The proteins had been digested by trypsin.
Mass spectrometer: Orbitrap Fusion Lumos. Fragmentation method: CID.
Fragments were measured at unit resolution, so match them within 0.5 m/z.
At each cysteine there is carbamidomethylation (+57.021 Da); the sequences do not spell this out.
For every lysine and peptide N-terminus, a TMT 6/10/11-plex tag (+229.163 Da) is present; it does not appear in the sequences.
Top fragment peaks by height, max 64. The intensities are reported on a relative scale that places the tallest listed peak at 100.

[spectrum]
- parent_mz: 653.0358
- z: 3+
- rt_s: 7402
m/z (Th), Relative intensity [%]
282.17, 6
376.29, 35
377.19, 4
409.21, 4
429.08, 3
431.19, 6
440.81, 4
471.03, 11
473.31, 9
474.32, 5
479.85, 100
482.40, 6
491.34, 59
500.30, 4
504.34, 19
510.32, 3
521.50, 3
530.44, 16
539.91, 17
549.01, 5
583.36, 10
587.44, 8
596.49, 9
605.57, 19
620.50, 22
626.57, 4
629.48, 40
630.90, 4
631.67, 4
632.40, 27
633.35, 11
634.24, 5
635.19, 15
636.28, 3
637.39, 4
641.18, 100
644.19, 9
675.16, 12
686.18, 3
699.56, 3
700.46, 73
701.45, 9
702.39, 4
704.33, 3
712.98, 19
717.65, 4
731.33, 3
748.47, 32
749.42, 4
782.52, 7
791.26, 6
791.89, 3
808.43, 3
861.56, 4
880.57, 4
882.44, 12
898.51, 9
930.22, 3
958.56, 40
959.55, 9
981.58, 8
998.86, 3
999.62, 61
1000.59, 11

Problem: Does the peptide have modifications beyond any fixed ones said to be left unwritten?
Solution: Yes, as follows: formylation on S10.

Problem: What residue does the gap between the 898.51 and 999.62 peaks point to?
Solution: The separation is 101.11, consistent with threonine (T) at residue mass 101.05.

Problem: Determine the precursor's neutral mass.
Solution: 1956.086 Da, found by subtracting 1.00728 from the m/z and multiplying the difference by 3.

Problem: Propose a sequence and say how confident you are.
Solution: DEILPTTPIS[Formyl]EQK (0.90)

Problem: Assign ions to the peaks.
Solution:
376.29,y1
377.19,y1 13C
440.81,b6-H2O 2+
471.03,y6-H2O 2+
479.85,y6 2+
491.34,b7-H2O 2+
500.30,b7 2+
504.34,y2
530.44,y7 2+
539.91,b8-H2O 2+
549.01,b8 2+
587.44,b3
596.49,b9-H2O 2+
605.57,b9 2+
620.50,y9-H2O 2+
629.48,y9 2+
633.35,y3
634.24,y3 13C
700.46,b4
701.45,b4 13C
748.47,y4
749.42,y4 13C
861.56,y5
898.51,b6
958.56,y6
959.55,y6 13C
981.58,b7-H2O
999.62,b7
1000.59,b7 13C

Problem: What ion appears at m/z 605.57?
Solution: For m/z 605.57, the assignment is b9 2+: the first 9 residues (DEILPTTPI), charge 2+.